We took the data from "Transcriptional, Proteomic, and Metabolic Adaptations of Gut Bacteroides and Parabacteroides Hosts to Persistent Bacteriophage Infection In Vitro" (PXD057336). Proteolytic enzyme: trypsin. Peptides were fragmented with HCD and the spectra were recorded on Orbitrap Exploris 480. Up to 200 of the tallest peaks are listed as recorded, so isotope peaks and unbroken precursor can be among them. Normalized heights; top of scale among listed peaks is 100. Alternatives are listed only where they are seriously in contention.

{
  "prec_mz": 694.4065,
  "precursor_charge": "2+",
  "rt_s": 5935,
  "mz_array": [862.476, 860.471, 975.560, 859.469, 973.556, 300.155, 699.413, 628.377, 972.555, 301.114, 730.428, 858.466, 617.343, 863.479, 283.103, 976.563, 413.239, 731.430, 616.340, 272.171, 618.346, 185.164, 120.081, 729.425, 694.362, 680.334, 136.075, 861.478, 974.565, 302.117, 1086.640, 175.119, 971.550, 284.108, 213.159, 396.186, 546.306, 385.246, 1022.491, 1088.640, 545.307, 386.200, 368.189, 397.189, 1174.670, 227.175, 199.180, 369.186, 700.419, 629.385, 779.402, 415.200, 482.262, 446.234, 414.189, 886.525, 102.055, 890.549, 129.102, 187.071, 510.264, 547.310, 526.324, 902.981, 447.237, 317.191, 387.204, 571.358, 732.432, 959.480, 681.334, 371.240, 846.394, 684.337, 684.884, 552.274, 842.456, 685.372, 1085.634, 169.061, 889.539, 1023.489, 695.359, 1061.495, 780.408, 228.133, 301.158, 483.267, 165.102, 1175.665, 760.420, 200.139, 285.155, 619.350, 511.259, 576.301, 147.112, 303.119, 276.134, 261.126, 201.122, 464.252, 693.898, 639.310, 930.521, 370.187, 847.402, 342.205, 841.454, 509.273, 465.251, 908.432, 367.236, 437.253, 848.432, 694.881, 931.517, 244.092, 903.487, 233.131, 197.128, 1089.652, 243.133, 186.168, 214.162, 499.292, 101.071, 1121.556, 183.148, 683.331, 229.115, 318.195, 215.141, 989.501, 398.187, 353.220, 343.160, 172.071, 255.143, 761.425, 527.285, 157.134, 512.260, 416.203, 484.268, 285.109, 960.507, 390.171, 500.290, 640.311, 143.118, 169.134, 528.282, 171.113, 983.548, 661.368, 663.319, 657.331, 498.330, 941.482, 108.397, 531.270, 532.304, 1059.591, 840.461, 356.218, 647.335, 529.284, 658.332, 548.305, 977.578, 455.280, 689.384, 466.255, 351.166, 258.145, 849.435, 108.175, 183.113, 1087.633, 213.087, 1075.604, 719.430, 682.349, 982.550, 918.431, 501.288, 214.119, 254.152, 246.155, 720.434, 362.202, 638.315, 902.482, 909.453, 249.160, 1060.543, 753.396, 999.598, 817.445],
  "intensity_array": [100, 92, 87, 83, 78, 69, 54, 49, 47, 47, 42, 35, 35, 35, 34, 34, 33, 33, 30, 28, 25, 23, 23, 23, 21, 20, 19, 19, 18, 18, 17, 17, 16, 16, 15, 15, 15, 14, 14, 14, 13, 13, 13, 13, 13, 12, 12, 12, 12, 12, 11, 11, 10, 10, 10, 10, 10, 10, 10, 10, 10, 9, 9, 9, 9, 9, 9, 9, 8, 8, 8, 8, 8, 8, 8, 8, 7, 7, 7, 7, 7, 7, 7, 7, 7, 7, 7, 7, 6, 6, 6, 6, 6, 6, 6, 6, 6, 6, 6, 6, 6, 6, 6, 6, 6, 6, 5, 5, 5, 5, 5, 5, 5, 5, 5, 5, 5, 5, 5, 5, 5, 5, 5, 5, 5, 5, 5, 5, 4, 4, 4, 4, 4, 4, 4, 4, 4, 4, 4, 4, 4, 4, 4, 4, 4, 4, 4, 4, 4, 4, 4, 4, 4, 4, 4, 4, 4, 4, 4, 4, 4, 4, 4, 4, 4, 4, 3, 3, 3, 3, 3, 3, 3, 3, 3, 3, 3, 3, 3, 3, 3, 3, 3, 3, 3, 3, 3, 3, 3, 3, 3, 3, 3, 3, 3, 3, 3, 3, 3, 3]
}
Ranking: {"ADLILYAGSLVPR": 0.90}
Chemical formula: C64H106N16O18 | Mass error: +8.2 ppm | Share of listed intensity explained: 29% | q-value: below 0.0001 | Observed mass: 1386.798 Da
Peak assignments: 175.119 y1 +R, 272.171 y2 +P, 371.240 y3 +V, 571.358 y5 +SL, 628.377 y6 +G, 699.413 y7 +A, 862.476 y8 +Y, 975.560 y9 +L, 1088.640 y10 +I, 187.071 b2 +AD, 300.155 b3 +L, 413.239 b4 +I, 526.324 b5 +L, 689.384 b6 +Y, 760.420 b7 +A, 817.445 b8 +G, 255.143 y2-NH3, 169.061 b2-H2O, 385.246 a4, 498.330 a5, 732.432 a7, 258.145 internal GSL, 342.205 internal DLI, 136.075 Imm-Y, 301.158 b3+i, 629.385 y6+i, 700.419 y7+i, 761.425 b7+i, 863.479 y8+i, 976.563 y9+i, 1089.652 y10+i
Another precursor seems to contribute: EGNLLELAVEAAR [z=2] - 246.155 y2, 301.114 b3, 317.191 y3, 446.234 y4, 527.285 b5, 545.307 y5, 616.340 y6, 729.425 y7, 858.466 y8, 971.550 y9